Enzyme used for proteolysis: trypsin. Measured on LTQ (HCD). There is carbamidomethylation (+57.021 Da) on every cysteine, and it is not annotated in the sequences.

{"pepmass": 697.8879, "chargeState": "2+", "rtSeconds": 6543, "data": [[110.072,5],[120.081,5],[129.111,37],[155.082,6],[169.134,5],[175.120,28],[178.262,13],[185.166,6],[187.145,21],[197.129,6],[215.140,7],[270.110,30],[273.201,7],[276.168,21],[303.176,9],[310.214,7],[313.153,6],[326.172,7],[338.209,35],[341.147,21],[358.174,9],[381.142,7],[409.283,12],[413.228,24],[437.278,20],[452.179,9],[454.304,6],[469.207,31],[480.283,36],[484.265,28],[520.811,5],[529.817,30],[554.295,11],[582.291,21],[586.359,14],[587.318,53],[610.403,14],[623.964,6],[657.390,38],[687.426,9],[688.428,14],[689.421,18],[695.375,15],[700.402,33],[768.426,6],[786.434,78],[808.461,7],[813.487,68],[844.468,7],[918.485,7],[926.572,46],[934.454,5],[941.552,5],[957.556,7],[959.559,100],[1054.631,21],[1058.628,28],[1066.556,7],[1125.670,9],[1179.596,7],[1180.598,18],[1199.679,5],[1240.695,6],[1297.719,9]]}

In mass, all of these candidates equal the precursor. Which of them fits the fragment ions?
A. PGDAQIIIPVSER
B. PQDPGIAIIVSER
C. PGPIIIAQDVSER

A, i.e. PGDAQIIIPVSER.

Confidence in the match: firm, 99%
Marked peaks: 175.120 y1, 587.318 y5, 700.402 y6, 813.487 y7, 926.572 y8, 1054.631 y9, 1125.670 y10, 1240.695 y11, 1297.719 y12, 155.082 b2, 270.110 b3, 341.147 b4, 469.207 b5, 582.291 b6, 695.375 b7, 808.461 b8, 452.179 b5-NH3, 313.153 a4, 554.295 a6, 310.214 int. IPV